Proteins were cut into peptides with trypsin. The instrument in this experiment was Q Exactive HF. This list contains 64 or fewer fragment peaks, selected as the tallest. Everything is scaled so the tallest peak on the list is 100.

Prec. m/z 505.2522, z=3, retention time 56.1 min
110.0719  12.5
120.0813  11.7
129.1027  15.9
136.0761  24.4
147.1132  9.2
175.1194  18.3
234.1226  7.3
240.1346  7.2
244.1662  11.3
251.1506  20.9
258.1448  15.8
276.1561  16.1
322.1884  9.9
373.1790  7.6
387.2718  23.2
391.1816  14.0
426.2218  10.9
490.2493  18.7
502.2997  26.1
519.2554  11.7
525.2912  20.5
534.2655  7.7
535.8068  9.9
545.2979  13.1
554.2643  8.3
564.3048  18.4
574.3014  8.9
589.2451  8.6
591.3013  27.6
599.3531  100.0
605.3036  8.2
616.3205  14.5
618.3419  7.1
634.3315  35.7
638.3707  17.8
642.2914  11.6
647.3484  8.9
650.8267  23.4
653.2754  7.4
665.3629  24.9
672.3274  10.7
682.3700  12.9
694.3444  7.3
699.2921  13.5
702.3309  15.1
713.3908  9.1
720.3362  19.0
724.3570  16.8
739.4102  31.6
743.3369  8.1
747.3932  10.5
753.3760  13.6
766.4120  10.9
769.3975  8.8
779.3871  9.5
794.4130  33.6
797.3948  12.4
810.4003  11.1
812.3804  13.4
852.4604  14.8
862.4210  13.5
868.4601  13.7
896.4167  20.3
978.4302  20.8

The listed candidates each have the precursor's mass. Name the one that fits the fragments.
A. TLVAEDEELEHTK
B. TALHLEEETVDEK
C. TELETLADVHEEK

Which one? B, TALHLEEETVDEK. Ion matches (b and y): 1 for A, 9 for B and 2 for C.

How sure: 99%
Ions assigned: Imm-H (110.0719); y(1)-H2O (129.1027); y(1) (147.1132); y(2)-H2O (258.1448); y(2) (276.1561); internal ALH (322.1884); y(3)-H2O (373.1790); y(3) (391.1816); y(4) (490.2493); y(5) (591.3013); b(6)-H2O (647.3484); b(6) (665.3629); y(6)-H2O (702.3309); y(6) (720.3362); a(7) (766.4120); b(7) (794.4130); y(8) (978.4302)